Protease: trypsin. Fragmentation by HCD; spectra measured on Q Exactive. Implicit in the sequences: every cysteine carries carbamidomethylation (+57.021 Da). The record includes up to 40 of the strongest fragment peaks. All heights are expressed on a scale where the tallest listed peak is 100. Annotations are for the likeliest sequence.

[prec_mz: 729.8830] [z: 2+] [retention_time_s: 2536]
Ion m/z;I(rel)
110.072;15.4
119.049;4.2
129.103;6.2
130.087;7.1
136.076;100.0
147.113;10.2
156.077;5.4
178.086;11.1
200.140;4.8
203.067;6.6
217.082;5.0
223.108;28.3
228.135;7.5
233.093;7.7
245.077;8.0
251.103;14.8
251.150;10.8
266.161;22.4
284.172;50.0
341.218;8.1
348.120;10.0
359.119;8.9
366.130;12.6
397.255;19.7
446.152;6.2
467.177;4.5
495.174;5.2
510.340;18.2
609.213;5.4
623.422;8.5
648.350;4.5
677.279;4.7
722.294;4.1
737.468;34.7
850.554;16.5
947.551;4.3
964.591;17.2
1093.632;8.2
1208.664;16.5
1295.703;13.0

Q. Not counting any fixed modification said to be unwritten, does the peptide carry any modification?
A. The answer is no.

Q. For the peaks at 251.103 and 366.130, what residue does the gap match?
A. Gap 115.027: aspartate (D), residue mass 115.027.

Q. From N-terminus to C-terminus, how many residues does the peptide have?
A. Residue count: 12.

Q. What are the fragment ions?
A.
| m/z | ion |
|---|---|
| 147.113 | y1 +K |
| 284.172 | y2 +H |
| 397.255 | y3 +I |
| 510.340 | y4 +L |
| 623.422 | y5 +L |
| 737.468 | y6 +N |
| 850.554 | y7 +I |
| 964.591 | y8 +N |
| 1093.632 | y9 +E |
| 1208.664 | y10 +D |
| 1295.703 | y11 +S |
| 648.350 | y11^2 |
| 251.103 | b2 +YS |
| 366.130 | b3 +D |
| 495.174 | b4 +E |
| 609.213 | b5 +N |
| 722.294 | b6 +I |
| 129.103 | y1-18 |
| 130.087 | y1-17 |
| 266.161 | y2-18 |
| 233.093 | b2-18 |
| 348.120 | b3-18 |
| 223.108 | a2 |
| 467.177 | a4 |
| 200.140 | int. NI-28 |
| 203.067 | int. SD |
| 217.082 | int. DE-28 |
| 228.135 | int. NI |
| 245.077 | int. DE |
| 251.150 | int. IH |
| 341.218 | int. INL |
| 359.119 | int. DEN |
| 446.152 | int. SDEN |
| 110.072 | imm(H) |
| 136.076 | imm(Y) |

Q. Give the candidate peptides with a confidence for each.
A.
1) YSDENINLLIHK, 0.99

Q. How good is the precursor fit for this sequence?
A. The error is 0.0 ppm, given a calculated m/z of 729.8830.

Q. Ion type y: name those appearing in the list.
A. y1, y2, y3, y4, y5, y6, y7, y8, y9, y10 and y11.

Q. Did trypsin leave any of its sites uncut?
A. No.